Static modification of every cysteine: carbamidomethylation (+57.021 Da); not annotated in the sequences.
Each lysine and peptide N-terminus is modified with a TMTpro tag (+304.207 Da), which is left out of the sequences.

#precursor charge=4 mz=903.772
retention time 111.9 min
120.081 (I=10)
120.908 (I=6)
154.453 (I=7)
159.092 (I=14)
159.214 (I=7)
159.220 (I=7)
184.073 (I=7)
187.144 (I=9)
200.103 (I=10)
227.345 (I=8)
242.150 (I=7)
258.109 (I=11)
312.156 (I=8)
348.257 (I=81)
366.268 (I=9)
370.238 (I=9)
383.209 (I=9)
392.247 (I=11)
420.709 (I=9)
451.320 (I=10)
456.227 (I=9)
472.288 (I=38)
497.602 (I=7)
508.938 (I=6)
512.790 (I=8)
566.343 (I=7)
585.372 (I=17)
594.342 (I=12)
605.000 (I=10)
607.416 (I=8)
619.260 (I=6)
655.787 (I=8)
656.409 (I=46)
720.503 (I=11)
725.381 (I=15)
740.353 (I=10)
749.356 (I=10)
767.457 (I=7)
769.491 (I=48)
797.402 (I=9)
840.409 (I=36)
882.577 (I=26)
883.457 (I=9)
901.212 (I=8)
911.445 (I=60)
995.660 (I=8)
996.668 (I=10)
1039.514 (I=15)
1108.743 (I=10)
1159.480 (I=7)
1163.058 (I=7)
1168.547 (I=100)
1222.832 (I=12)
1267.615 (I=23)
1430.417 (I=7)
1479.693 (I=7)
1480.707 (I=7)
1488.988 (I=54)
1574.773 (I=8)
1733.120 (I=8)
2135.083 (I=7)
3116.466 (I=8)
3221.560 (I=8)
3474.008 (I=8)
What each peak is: 472.288 y4+; 585.372 y5+; 656.409 y6+; 769.491 y7+; 882.577 y8+; 995.660 y9+; 1108.743 y10+; 1488.988 y14+; 594.342 b3+; 725.381 b4+; 840.409 b5+; 911.445 b6+; 1039.514 b7+; 1168.547 b8+; 1267.615 b9+; 1479.693 b11-H2O+; 566.343 a3+; 883.457 a6+; 200.103 AQ internal; 258.109 QE internal; 607.416 PAVILI internal; 159.092 immonium W; 1480.707 b11-H2O+ iso1
First choice: TSTMDAQEVETIWTILPAVILILIALPSLR
ID confidence: 0.99
Modified residues: only the fixed ones; Cleavages seen: 15 of 29; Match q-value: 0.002; Protein's organism: Rattus norvegicus; Measured neutral mass: 3611.059 Da

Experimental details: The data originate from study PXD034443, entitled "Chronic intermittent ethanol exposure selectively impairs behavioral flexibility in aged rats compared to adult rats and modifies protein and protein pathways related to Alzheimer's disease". In terms of species, the sample is from Rattus norvegicus. Sample details: material: hippocampus; time: young adult (8 weeks old at start); tmt mix: ethanol gavage and water gavage rats; fraction: 17. Proteins were cut into peptides with trypsin. Note that the instrument was Q Exactive HF.